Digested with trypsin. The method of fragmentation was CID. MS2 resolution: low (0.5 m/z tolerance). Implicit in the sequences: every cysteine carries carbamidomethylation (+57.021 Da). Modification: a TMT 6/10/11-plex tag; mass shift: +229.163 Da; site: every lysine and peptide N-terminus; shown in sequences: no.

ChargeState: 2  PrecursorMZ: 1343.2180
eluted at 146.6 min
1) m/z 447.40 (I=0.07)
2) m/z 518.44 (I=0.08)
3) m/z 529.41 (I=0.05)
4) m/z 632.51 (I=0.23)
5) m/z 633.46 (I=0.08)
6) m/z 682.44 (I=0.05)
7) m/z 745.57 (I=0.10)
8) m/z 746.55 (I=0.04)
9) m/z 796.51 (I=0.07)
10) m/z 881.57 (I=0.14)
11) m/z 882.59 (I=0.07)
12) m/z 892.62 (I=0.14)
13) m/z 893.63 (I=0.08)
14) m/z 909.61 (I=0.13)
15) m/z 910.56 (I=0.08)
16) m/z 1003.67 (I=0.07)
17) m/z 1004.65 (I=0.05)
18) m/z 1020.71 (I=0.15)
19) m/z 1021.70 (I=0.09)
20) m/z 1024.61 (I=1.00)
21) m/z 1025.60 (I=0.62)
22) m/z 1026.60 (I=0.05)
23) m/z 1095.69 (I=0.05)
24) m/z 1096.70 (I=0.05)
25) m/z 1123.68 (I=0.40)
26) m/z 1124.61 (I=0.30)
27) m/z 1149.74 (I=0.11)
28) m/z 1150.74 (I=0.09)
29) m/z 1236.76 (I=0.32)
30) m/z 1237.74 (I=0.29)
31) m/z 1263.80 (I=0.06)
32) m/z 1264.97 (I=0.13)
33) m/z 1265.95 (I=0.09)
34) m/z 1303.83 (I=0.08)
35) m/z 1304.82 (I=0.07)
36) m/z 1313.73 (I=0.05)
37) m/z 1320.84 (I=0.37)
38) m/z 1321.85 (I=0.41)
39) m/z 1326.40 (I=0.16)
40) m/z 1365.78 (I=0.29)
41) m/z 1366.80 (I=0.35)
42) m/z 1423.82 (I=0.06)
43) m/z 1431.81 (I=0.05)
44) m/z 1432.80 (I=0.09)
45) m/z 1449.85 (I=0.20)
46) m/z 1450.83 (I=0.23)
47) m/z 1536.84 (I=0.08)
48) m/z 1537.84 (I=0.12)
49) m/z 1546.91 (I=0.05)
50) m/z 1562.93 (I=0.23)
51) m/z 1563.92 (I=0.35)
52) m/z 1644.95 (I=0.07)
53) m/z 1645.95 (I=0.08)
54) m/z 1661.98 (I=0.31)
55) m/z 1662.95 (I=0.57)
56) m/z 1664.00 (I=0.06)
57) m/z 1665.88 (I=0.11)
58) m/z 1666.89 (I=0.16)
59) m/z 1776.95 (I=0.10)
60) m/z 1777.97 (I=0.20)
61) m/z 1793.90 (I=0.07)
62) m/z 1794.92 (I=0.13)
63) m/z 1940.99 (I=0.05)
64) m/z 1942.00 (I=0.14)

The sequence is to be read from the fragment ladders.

The 2+ precursor ion, m/z 1343.2180, has neutral mass 2684.421 Da.

y series read C-terminus first; origin at water plus a proton (19.018):
y2 447.40: +428.38 = a gap that could be A + K(+229.16)
y3 518.44: +71.04 = A
y4 632.51: +114.07 = N
y5 745.57: +113.06 = L/I
y6 892.62: +147.05 = F
y7 1020.71: +128.09 = Q
y8 1149.74: +129.03 = E
y9 1263.80: +114.06 = N
y10 1320.84: +57.04 = G
y11 1449.85: +129.01 = E
y12 1562.93: +113.08 = L/I
y13 1661.98: +99.05 = V
From: last y ion; to: whole peptide (MH+); difference: 1023.45 = unidentified residues

b ladder from the N-terminus, baseline proton = 1.007:
b 529.41: +528.40 = a gap that could be L/I + W, after taking off the terminal +229.16
b 682.44: +153.03 = unidentified residues
b 796.51: +114.07 = N
b 909.61: +113.10 = L/I
b 1024.61: +115.00 = D
b 1123.68: +99.07 = V
b 1236.76: +113.08 = L/I
b 1365.78: +129.02 = E
b 1536.84: +171.06 = a gap that could be G + N
b 1665.88: +129.04 = E
b 1793.90: +128.02 = Q
b 1940.99: +147.09 = F

From these steps alone: (528.40 Da)(153.03 Da)NLDVLEGNEQFLNA(428.38 Da). L = Leu or Ile.

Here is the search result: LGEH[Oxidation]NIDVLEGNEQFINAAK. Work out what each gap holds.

528.40 = [TMT6plex]-LGE (calculated 528.311)
153.03 = H[Oxidation] (calculated 153.054)
428.38 = AK[TMT6plex] (calculated 428.295)
Its calculated mass is 2684.418 Da, and the precursor gives 2684.421.

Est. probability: 90%
Peak labels:
m/z 1024.61: b7
m/z 1025.60: b7 isotope
m/z 1123.68: b8
m/z 1320.84: y10
m/z 1236.76: b9
m/z 1661.98: y13
m/z 1124.61: b8 isotope
m/z 1365.78: b10
m/z 1237.74: b9 isotope
m/z 1562.93: y12
m/z 632.51: y4
m/z 1449.85: y11
m/z 1020.71: y7
m/z 892.62: y6
m/z 881.57: a6
m/z 909.61: b6
m/z 1149.74: y8
m/z 1665.88: b13
m/z 745.57: y5
m/z 1776.95: y14 or b14-NH3
m/z 1021.70: y7 isotope
m/z 1432.80: y11-NH3
m/z 1150.74: y8 isotope
m/z 893.63: y6 isotope
m/z 1536.84: b12
m/z 633.46: y4 isotope
m/z 1303.83: y10-NH3
m/z 518.44: y3
m/z 1645.95: y13-NH3 isotope
m/z 910.56: b6 isotope
m/z 1003.67: y7-NH3
m/z 447.40: y2
m/z 1644.95: y13-NH3
m/z 796.51: b5
m/z 1793.90: b14
m/z 1304.82: y10-NH3 isotope
m/z 1263.80: y9
m/z 1095.69: a8
m/z 1940.99: b15
m/z 682.44: b4
m/z 529.41: b3
m/z 1004.65: y7-NH3 isotope
m/z 1431.81: y11-H2O
m/z 746.55: y5 isotope